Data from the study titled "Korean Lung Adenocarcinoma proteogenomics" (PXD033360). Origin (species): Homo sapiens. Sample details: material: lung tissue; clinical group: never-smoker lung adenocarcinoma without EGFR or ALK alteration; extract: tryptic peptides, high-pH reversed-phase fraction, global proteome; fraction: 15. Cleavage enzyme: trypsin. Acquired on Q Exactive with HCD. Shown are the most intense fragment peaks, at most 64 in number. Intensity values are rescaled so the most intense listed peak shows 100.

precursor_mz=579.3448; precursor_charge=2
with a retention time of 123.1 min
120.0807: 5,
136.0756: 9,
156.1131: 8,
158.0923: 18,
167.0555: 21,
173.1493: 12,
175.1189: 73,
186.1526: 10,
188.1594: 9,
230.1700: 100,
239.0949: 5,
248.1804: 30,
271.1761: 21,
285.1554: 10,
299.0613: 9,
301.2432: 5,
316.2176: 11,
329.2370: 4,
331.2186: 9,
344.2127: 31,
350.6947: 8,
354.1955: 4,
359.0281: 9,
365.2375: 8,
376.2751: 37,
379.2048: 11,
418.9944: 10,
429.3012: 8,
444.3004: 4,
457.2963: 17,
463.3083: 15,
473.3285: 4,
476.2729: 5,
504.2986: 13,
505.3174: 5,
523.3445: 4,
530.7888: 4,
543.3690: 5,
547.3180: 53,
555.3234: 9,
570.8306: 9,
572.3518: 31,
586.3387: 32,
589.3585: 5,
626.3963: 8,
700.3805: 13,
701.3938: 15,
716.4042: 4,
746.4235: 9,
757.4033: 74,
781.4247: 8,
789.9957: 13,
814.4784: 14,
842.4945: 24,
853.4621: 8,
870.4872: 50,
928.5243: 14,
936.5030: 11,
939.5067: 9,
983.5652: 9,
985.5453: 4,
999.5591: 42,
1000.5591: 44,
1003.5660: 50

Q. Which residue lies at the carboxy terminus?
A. Arginine (R)

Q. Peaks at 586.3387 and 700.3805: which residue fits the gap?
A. Peak-to-peak difference 114.0418; matches asparagine (N), residue mass 114.0429.

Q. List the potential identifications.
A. (+229.16)-NIENGLIR [confident, 99%]

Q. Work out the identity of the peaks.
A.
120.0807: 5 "unknown",
136.0756: 9 "unknown",
156.1131: 8 "unknown",
158.0923: 18 "y1-NH3",
167.0555: 21 "unknown",
173.1493: 12 "unknown",
175.1189: 73 "y1",
186.1526: 10 "unknown",
188.1594: 9 "unknown",
230.1700: 100 "tag ion",
239.0949: 5 "unknown",
248.1804: 30 "unknown",
271.1761: 21 "y2-NH3",
285.1554: 10 "internal NGL",
299.0613: 9 "unknown",
301.2432: 5 "unknown",
316.2176: 11 "a1",
329.2370: 4 "unknown",
331.2186: 9 "unknown",
344.2127: 31 "b1",
350.6947: 8 "unknown",
354.1955: 4 "unknown",
359.0281: 9 "unknown",
365.2375: 8 "unknown",
376.2751: 37 "unknown",
379.2048: 11 "unknown",
418.9944: 10 "unknown",
429.3012: 8 "a2",
444.3004: 4 "unknown",
457.2963: 17 "b2",
463.3083: 15 "unknown",
473.3285: 4 "unknown",
476.2729: 5 "unknown",
504.2986: 13 "unknown",
505.3174: 5 "unknown",
523.3445: 4 "unknown",
530.7888: 4 "unknown",
543.3690: 5 "unknown",
547.3180: 53 "unknown",
555.3234: 9 "y5-NH3",
570.8306: 9 "precursor-NH3(2+)",
572.3518: 31 "y5",
586.3387: 32 "b3",
589.3585: 5 "unknown",
626.3963: 8 "unknown",
700.3805: 13 "b4",
701.3938: 15 "y6",
716.4042: 4 "unknown",
746.4235: 9 "unknown",
757.4033: 74 "b5",
781.4247: 8 "unknown",
789.9957: 13 "unknown",
814.4784: 14 "y7",
842.4945: 24 "a6",
853.4621: 8 "b6-NH3",
870.4872: 50 "b6",
928.5243: 14 "unknown",
936.5030: 11 "unknown",
939.5067: 9 "unknown",
983.5652: 9 "b7",
985.5453: 4 "unknown",
999.5591: 42 "unknown",
1000.5591: 44 "unknown",
1003.5660: 50 "unknown"

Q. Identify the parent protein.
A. Bromodomain-containing protein 8 (BRD8, Q9H0E9), residues 760 to 767.